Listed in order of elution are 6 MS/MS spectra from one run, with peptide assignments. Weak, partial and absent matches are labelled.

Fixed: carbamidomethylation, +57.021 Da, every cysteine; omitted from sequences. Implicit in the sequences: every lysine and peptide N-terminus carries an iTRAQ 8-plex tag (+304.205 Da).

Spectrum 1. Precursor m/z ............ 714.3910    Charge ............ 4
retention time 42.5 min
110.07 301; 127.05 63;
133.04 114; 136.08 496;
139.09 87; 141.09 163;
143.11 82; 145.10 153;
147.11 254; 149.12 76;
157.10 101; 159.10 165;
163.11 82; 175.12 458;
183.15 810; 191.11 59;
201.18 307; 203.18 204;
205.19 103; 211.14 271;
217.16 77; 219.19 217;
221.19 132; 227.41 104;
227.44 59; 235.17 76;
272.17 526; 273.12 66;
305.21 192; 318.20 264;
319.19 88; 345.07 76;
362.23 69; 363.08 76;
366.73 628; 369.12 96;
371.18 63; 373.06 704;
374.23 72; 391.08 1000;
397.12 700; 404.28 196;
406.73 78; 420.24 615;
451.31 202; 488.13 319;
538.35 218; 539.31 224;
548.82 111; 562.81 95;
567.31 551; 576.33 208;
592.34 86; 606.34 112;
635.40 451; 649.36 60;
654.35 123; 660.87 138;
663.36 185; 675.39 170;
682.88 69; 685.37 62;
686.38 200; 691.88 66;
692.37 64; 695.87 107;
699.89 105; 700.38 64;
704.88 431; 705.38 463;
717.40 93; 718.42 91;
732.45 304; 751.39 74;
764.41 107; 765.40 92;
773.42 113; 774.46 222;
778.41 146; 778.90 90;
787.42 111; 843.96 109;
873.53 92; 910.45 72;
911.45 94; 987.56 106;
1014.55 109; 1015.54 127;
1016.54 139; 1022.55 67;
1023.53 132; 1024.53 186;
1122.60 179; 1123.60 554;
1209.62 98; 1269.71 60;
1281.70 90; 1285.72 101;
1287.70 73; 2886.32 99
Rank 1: GVDVVVGGHSNTFLYTGNPPSK picked at isotope +1 (90%); else GVDVVVGGHSNTFLYTGN[Deamidated]PPSK (5%)
Elemental formula: C114[13C]14H201N33[15N]2O38 | Calculated monoisotopic mass: 2852.5282 Da | Share of listed intensity explained: 30% | Order not shown by the fragments: V2-D3, T12-F13, Y15-N18
Fragment ions (first sequence):
imm H: 110.07
imm Y: 136.08
TGN internal: 273.12
intact tag: 305.21
y3(2+): 318.20
b1: 362.23
y4(2+): 366.73
y1: 451.31
y2: 538.35
b9(2+): 562.81
b3: 576.33
b10(2+): 606.34
y3: 635.40
b11-H2O(2+): 654.35
b11(2+): 663.36
b4: 675.39
b12-H2O(2+): 704.88
b12-NH3(2+): 705.38
y4: 732.45
b5: 774.46
b13-H2O(2+): 778.41
b13-NH3(2+): 778.90
b13(2+): 787.42
b14(2+): 843.96
b6: 873.53
b8: 987.56

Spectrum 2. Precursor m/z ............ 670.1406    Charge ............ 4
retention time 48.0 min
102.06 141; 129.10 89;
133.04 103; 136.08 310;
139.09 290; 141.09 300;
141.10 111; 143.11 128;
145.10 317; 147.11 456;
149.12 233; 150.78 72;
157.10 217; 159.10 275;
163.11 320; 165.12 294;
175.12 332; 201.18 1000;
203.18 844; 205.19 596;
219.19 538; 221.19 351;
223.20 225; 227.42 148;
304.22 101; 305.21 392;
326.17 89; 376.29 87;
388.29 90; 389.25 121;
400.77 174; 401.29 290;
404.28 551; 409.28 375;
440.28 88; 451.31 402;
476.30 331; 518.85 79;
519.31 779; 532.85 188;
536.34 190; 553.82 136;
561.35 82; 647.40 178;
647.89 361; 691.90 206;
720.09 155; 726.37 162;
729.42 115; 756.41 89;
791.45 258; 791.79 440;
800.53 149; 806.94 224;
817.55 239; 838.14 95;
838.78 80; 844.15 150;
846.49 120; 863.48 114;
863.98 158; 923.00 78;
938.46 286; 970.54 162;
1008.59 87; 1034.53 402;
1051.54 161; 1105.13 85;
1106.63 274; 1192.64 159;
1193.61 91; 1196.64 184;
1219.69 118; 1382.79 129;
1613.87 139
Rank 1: VDKITEYLCEPLRK picked at isotope +1 (99%)
Elemental formula: C99[13C]21H202N29[15N]3O33S | Calculated monoisotopic mass: 2675.5448 Da | Share of listed intensity explained: 37% | Order not shown by the fragments: C9-E10, P11-R13
Fragment ions:
imm E: 102.06
imm C(cam): 133.04
imm Y: 136.08
intact tag: 305.21
a1: 376.29
y4-NH3(2+): 400.77
b1: 404.28
y4(2+): 409.28
y1: 451.31
b3(2+): 476.30
b2: 519.31
b4(2+): 532.85
y6(2+): 553.82
b6(2+): 647.89
y8(2+): 691.90
y12(3+): 720.09
b7(2+): 729.42
y9(2+): 756.41
y4-NH3: 800.53
y10(2+): 806.94
y4: 817.55
y11(2+): 863.48
y11(2+) iso1: 863.98
b11-NH3(2+): 970.54
b13-NH3(2+): 1105.13
y6: 1106.63
y7: 1219.69
y8: 1382.79

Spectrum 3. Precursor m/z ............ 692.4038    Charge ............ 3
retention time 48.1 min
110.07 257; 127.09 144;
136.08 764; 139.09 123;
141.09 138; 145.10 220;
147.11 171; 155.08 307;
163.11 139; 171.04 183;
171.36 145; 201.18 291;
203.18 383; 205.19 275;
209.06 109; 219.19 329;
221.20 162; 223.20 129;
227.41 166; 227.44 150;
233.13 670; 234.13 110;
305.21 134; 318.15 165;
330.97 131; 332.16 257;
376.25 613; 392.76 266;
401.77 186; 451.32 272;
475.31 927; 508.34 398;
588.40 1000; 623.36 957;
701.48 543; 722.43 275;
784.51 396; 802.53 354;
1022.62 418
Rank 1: AVLITYGPYAVN[Deamidated]GK (90%)
Elemental formula: C83[13C]14H155N21[15N]2O26 | Calculated monoisotopic mass: 2074.1924 Da | Share of listed intensity explained: 63% | Order not shown by the fragments: Y6-G7, P8-A10
Fragment ions:
GP-CO internal: 127.09
imm Y: 136.08
GP internal: 155.08
intact tag: 305.21
YGP internal: 318.15
PYA internal: 332.16
b1: 376.25
y1: 451.32
b2: 475.31
y2: 508.34
b3: 588.40
y3: 623.36
b4: 701.48
y4: 722.43
b5-H2O: 784.51
b5: 802.53
b7: 1022.62

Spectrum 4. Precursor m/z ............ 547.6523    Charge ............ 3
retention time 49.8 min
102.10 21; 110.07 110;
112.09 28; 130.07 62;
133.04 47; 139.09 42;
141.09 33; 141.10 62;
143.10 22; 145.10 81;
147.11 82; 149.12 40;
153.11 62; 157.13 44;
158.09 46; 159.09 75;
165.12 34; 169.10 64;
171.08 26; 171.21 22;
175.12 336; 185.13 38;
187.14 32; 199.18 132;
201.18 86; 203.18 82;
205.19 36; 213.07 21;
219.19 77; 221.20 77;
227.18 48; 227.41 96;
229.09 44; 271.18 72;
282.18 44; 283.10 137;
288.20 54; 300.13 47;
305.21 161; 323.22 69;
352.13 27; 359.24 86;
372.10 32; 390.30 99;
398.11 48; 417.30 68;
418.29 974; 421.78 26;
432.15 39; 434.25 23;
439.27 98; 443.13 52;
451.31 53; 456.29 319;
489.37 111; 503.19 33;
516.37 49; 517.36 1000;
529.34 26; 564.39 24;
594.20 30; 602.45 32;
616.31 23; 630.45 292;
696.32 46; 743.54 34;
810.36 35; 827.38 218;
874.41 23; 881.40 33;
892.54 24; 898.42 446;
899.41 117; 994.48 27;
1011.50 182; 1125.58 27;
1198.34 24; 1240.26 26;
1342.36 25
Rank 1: LVILANN[Ammonia-loss]CPALR (70%); else LVILAN[Ammonia-loss]NCPALR (5%)
Fragment ions (first sequence):
imm R-NH3: 112.09
imm C(cam): 133.04
PA-CO internal: 141.10
LA-CO internal: 157.13
y1-NH3: 158.09
PA internal: 169.10
y1: 175.12
LA internal: 185.13
IL-CO internal: 199.18
IL internal: 227.18
y2-NH3: 271.18
PAL internal: 282.18
ANN[Ammonia-loss] internal: 283.10
y2: 288.20
y3: 359.24
NN[Ammonia-loss]C internal: 372.10
a1: 390.30
b1: 418.29
y4-NH3: 439.27
ANN[Ammonia-loss]C internal: 443.13
y4: 456.29
a2: 489.37
b2: 517.36
a3: 602.45
y5: 616.31
b3: 630.45
y6-NH3: 696.32
b4: 743.54
y7-NH3: 810.36
y7: 827.38
y8-NH3: 881.40
y8: 898.42
y9-NH3: 994.48
y9: 1011.50

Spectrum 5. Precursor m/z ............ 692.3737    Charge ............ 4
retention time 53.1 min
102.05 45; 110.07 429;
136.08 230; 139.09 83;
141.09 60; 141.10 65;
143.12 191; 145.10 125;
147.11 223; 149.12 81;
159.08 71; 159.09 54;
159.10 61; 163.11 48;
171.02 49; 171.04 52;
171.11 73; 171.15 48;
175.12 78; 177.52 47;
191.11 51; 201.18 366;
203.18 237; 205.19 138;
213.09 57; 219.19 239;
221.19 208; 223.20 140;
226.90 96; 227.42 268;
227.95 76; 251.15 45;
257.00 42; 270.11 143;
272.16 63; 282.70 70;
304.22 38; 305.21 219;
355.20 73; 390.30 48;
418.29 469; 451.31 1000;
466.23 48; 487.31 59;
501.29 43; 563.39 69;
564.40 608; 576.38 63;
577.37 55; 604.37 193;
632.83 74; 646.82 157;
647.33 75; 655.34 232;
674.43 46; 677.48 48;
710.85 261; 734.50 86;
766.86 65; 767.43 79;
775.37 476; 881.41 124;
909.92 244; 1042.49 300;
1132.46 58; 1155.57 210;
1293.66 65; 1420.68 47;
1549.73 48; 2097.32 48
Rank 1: LWYCDLHQEPN[Deamidated]GITGILK (90%)
Elemental formula: C112[13C]14H196N30[15N]2O35S | Calculated monoisotopic mass: 2765.4672 Da | Share of listed intensity explained: 57% | Order not shown by the fragments: C4-D5, P10-N11, I13-T14
Fragment ions:
imm E: 102.05
imm H: 110.07
imm Y: 136.08
TG internal: 159.08
imm W: 159.09
GI internal: 171.11
LH internal: 251.15
PN[Deamidated]G internal: 270.11
GIT internal: 272.16
y2(2+): 282.70
a1: 390.30
b1: 418.29
y1: 451.31
y2: 564.40
a2: 576.38
b2: 604.37
b7(2+): 646.82
y3: 677.48
b8(2+): 710.85
y4: 734.50
b9-NH3(2+): 766.86
b3: 767.43
b9(2+): 775.37
b11(2+): 881.41
b12(2+): 909.92
b5: 1042.49
b6: 1155.57
b8: 1420.68
b9: 1549.73

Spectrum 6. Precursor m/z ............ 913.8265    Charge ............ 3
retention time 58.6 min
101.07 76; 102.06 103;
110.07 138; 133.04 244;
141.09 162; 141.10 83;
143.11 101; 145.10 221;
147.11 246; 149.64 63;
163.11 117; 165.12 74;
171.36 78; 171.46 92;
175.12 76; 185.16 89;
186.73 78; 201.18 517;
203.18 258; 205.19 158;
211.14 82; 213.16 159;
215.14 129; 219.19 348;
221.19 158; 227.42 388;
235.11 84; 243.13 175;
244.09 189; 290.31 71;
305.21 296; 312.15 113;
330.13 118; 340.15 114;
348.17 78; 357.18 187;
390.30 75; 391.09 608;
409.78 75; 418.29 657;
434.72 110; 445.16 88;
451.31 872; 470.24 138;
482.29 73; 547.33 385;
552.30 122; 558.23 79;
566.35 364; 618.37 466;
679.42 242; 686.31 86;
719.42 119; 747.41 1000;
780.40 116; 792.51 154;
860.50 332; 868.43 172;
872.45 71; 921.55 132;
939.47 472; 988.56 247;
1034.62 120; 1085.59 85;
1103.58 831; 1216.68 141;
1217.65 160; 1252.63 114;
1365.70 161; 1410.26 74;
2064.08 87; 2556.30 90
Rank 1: IEAELQDICNDVLELLDK picked at isotope +1 (90%); else IEAELQDICN[Deamidated]DVLELLDK (10%)
Elemental formula: C105[13C]14H200N28[15N]2O40S | Calculated monoisotopic mass: 2737.4669 Da | Share of listed intensity explained: 49% | Order not shown by the fragments: C9-V12
Fragment ions (first sequence):
imm Q: 101.07
imm E: 102.06
imm C(cam): 133.04
VL-CO internal: 185.16
VL internal: 213.16
EL internal: 243.13
intact tag: 305.21
a1: 390.30
b1: 418.29
y1: 451.31
b2: 547.33
y2: 566.35
b3: 618.37
y3: 679.42
a4: 719.42
b4: 747.41
y4: 792.51
b5: 860.50
y5: 921.55
b6: 988.56
y6: 1034.62
b7: 1103.58
b8: 1216.68

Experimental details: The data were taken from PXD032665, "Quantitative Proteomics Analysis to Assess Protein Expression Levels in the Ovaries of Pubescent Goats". Organism: Capra hircus. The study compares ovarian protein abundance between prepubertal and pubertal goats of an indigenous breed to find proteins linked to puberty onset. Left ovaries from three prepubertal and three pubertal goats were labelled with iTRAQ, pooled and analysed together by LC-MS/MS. Conditions of this sample: strain: Anhui white goat; material: ovary; itraq mix: prepubertal and pubertal ovaries. The sample was digested using trypsin. Analysis was carried out on Q Exactive HF.